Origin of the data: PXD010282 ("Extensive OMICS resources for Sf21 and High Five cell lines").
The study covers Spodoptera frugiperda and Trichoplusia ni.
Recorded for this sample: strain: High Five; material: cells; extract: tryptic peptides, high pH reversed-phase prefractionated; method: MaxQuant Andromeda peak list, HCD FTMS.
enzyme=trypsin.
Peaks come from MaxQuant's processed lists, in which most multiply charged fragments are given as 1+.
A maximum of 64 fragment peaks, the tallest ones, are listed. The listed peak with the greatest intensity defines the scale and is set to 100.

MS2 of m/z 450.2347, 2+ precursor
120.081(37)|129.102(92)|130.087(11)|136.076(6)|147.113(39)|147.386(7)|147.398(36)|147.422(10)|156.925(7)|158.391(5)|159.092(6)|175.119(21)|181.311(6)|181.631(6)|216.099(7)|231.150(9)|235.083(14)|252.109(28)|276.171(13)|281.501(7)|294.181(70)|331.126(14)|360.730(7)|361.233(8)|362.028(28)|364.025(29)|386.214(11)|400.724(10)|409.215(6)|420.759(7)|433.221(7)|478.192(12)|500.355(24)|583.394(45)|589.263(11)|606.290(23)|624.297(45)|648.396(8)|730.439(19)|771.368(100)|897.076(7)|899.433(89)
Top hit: KFSQDFK
Probability: 99%
Calculated monoisotopic mass: 898.4549 Da
Error: -0.0 ppm
Share of listed intensity explained: 50%
Cleavages seen: 4 of 6
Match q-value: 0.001
Neutral mass: 898.455 Da
Ions assigned:
- imm(F), 120.081
- y1-H2O, 129.102
- y1-NH3, 130.087
- y1, 147.113
- b2, 276.171
- y2, 294.181
- int SQD, 331.126
- int FSQD, 478.192
- b5-NH3, 589.263
- b5, 606.290
- y5, 624.297
- y6, 771.368